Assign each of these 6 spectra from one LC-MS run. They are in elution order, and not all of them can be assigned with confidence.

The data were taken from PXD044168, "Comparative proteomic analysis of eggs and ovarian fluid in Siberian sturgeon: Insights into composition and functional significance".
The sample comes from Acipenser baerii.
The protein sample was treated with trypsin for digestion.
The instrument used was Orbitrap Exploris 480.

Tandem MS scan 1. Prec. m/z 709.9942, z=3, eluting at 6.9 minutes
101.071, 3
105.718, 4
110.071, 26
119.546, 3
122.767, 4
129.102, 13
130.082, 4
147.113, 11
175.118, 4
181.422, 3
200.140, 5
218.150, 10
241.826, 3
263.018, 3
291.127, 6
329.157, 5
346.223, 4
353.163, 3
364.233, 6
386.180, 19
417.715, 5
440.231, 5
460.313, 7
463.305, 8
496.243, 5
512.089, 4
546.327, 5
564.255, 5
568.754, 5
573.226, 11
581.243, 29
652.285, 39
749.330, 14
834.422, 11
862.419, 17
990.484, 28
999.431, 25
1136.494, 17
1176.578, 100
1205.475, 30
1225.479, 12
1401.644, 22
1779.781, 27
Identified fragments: b(6) 652.285; b(5) 581.243; b(9) 990.484; b(16) 1779.781; immonium H 110.071; y(9) 999.431; y(10) 1136.494; b(8) 862.419; b(7) 749.330; y(1)-H2O 129.102; a(8) 834.422; y(1) 147.113; y(2) 218.150; b(5)^2 291.127; b(3) 329.157; y(10)^2 568.754; y(2)-H2O 200.140; immonium Q 101.071
Proposed peptide: RGDHDAPIQHSGETYDEAK selected as M+2
Estimated probability: 0.99
PTMs: none
Share of listed intensity explained: 51%
Source protein: Zona pellucida sperm-binding protein 3 (ZP3, A0AAD8CSB6)
Neutral mass: 2126.961 Da (M+2 peak)

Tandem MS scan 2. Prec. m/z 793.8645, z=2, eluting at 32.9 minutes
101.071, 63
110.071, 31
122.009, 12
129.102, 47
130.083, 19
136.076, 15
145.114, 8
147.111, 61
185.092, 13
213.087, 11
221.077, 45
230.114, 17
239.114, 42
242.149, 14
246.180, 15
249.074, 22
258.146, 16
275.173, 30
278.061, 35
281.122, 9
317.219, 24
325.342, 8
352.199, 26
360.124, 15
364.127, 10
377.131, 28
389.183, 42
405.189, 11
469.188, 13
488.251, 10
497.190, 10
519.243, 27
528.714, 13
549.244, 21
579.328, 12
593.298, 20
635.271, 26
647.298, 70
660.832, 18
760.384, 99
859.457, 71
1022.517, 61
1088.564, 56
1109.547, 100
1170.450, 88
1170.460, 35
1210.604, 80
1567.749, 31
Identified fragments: y(9) 1109.547; y(6) 760.384; y(10) 1210.604; y(7) 859.457; y(5) 647.298; immonium Q 101.071; y(1) 147.111; y(8) 1022.517; y(1)-H2O 129.102; a(2) 221.077; internal-C(+45.99)Q 278.061; y(2) 275.173; b(3) 377.131; y(4) 519.243; b(2) 249.074; y(11)-H2O^2 660.832; internal-QT 230.114; y(2)-NH3 258.146; immonium Y 136.076; internal-IQ 242.149
Proposed peptide: VC(+45.99)QTSYVIQEDQK
Estimated probability: 0.99
PTMs: methylthio (MMTS) blocking on C2
Share of listed intensity explained: 59%
Neutral mass: 1585.714 Da

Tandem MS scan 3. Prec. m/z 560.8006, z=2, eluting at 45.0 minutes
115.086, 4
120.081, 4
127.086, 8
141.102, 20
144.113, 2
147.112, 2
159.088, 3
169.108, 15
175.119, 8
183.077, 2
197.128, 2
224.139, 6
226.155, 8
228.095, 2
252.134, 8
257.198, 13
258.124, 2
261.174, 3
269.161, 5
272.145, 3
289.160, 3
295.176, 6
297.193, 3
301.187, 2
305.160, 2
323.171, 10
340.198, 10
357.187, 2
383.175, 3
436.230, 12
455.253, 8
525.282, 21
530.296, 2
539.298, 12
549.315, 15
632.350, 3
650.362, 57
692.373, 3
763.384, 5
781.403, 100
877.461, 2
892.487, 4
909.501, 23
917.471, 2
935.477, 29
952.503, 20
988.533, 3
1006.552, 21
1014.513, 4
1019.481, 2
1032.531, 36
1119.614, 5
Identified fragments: y(6) 781.403; y(5) 650.362; y(8)-NH3 1032.531; y(7)-NH3 935.477; y(8)^2 525.282; y(7) 952.503; a(2) 141.102; y(4) 549.315; y(3) 436.230; b(3)-NH3 323.171; b(3) 340.198; y(1) 175.119; internal-PK(+43.01) 269.161; immonium F 120.081; y(2) 289.160; y(5)-H2O 632.350
Proposed peptide: APK(+43.01)MTLFNR
Estimated probability: 0.90
PTMs: carbamylation on K3
Share of listed intensity explained: 65%
Source protein: Vitellogenin-like (AOXY_G13922, A0AAD8G1Q3)
Neutral mass: 1119.587 Da

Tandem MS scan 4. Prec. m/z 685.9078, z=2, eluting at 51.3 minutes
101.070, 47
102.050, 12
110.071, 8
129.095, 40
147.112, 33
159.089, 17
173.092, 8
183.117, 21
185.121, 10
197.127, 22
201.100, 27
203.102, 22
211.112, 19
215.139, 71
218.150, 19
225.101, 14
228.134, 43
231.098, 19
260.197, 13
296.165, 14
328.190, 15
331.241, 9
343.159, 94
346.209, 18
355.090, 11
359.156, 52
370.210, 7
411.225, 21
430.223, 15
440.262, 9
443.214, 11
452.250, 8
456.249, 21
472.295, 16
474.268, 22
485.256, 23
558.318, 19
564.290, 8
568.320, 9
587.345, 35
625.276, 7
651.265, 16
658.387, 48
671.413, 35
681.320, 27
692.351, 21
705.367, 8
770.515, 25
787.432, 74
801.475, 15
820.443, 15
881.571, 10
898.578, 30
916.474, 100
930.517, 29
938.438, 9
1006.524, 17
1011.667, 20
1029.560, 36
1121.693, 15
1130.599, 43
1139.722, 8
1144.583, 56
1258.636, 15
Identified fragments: b(3) 359.156; immonium Q 101.070; y(1) 147.112; y(8) 898.578; y(7) 770.515; a(2) 203.102; y(9) 1011.667; b(2) 231.098; y(2) 218.150; y(10) 1139.722
Proposed peptide: TEQIQVIQVIAK selected as M+1
Estimated probability: 0.80
Next best: none of these (0.20)
Neutral mass: 1369.801 Da (M+1 peak)

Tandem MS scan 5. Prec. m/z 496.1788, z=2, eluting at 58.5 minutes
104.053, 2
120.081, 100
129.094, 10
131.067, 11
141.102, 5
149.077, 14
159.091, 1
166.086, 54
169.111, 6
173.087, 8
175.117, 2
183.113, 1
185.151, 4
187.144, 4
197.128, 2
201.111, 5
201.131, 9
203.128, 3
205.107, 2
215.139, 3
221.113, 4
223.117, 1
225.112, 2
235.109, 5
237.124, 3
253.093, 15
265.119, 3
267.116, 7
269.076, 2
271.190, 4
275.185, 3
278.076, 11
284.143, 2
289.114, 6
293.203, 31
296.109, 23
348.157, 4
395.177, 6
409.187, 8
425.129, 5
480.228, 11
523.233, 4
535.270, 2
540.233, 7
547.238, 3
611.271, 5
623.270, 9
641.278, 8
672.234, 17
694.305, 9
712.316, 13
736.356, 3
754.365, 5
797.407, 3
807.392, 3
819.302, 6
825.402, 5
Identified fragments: immonium F 120.081; y(2) 296.109; y(5) 672.234; y(6) 819.302; y(3) 395.177; internal-FC(+45.99)Q 425.129; y(4) 523.233
Proposed peptide: GDFC(+45.99)QVC(+45.99)K
Estimated probability: 0.85
Next best: none of these (0.15)
PTMs: methylthio (MMTS) blocking on C4 and methylthio (MMTS) blocking on C7
Share of listed intensity explained: 32%
Source protein: Pulmonary surfactant-associated protein B (EOD39_0877, A0A444UKV7)
Neutral mass: 990.343 Da

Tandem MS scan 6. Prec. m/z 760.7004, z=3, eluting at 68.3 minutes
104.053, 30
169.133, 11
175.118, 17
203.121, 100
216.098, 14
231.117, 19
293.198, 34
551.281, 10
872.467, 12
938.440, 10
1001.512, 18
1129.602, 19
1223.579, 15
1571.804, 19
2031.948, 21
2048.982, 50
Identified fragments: a(2) 203.121; y(17) 2048.982; immonium M 104.053; y(17)-NH3 2031.948; y(13) 1571.804; b(2) 231.117; y(9) 1129.602; y(8) 1001.512; internal-NT 216.098; y(7) 872.467; y(4) 551.281; b(16)^2 938.440
Proposed peptide: MVNTC(+45.99)LAEELKEIHAFEQK selected as M+1
Estimated probability: 0.90
PTMs: methylthio (MMTS) blocking on C5
Share of listed intensity explained: 81%
Source protein: BolA-like protein 2 (Bola2, A0AAD8FRR4)
Neutral mass: 2279.079 Da (M+1 peak)